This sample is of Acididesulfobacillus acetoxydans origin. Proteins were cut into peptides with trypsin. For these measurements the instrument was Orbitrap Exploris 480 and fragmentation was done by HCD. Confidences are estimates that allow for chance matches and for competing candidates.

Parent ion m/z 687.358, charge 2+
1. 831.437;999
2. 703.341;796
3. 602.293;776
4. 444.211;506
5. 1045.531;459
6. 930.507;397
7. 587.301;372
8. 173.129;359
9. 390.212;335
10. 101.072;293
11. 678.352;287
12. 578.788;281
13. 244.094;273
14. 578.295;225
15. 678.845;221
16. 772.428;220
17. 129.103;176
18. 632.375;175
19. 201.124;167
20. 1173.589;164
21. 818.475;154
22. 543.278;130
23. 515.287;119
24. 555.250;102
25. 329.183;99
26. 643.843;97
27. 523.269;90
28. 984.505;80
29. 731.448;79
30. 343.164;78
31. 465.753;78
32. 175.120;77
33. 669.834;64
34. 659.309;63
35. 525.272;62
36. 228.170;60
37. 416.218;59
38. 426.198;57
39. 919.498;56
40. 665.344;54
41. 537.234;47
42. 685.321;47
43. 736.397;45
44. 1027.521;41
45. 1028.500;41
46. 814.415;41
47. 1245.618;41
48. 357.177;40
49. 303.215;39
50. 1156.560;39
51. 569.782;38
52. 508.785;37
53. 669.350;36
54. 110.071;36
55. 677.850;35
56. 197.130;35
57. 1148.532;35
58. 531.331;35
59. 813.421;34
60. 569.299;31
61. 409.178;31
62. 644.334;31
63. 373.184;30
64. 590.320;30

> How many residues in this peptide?
Number of residues: 12.

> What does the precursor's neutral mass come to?
It is 1372.701 Da, since (m/z − 1.00728) × 2 gives that value.

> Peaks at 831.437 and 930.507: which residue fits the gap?
The separation is 99.070, consistent with valine (V) at residue mass 99.068.

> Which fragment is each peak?
175.120 y1 | 390.212 y3 | 602.293 y5 | 703.341 y6 | 831.437 y7 | 416.218 y7^2+ | 930.507 y8 | 465.753 y8^2+ | 1045.531 y9 | 523.269 y9^2+ | 1173.589 y10 | 587.301 y10^2+ | 643.843 y11^2+ | 201.124 b2 | 329.183 b3 | 444.211 b4 | 543.278 b5 | 772.428 b7 | 984.505 b9 | 373.184 y3-NH3 | 813.421 y7-H2O | 814.415 y7-NH3 | 1027.521 y9-H2O | 1028.500 y9-NH3 | 1156.560 y10-NH3 | 578.295 y10-H2O^2+ | 578.788 y10-NH3^2+ | 426.198 b4-H2O | 525.272 b5-H2O | 173.129 a2 | 515.287 a5 | 678.352 prec-H2O^2+ | 678.845 prec-NH3^2+ | 228.170 int VK | 244.094 int QD | 343.164 int QDV | 357.177 int LQD | 101.072 immonium Q

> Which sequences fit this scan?
SLQDVKTPDQSR (prob. 99%)